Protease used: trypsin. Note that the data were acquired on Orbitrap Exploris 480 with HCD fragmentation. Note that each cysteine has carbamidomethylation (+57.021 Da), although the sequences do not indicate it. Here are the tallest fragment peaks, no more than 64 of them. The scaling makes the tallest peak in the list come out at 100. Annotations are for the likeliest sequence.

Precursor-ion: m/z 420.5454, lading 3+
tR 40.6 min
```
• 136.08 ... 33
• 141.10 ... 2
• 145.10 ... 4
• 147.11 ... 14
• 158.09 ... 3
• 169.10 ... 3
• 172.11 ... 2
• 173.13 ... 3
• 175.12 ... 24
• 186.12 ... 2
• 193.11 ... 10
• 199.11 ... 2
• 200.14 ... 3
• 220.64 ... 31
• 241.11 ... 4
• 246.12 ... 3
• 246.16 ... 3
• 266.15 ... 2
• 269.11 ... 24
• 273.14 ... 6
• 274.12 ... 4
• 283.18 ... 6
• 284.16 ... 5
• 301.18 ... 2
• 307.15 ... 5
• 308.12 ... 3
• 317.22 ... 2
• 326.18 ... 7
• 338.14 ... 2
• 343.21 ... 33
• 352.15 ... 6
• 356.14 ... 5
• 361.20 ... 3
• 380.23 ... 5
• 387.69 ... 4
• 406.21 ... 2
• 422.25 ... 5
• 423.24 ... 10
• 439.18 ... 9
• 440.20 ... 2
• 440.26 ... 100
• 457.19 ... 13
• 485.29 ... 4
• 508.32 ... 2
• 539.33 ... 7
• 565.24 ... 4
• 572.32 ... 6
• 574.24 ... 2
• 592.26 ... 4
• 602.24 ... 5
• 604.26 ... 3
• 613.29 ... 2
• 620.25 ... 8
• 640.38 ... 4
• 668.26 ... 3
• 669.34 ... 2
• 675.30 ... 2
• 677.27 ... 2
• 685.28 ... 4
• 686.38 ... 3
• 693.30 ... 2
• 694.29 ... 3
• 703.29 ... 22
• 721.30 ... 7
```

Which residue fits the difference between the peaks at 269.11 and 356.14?
A gap of 87.03 fits serine (S), residue mass 87.03.

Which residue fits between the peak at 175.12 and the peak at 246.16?
Gap of 71.04 observed, consistent with residue mass 71.04 for alanine (A).

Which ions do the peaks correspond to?
175.12  y1
246.16  y2
343.21  y3
172.11  y3^2+
440.26  y4
220.64  y4^2+
539.33  y5
640.38  y6
269.11  b2
356.14  b3
457.19  b4
620.25  b5
721.30  b6
158.09  y1-NH3
326.18  y3-NH3
422.25  y4-H2O
423.24  y4-NH3
439.18  b4-H2O
602.24  b5-H2O
703.29  b6-H2O
352.15  b6-H2O^2+
241.11  a2
592.26  a5
141.10  PA-CO internal
169.10  PA internal
266.15  PPA internal
136.08  Y immonium

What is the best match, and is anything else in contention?
HMSTYTVPPAR
Match probability: 99%
Other possibilities: none in contention

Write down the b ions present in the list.
b2, b3, b4, b5 and b6.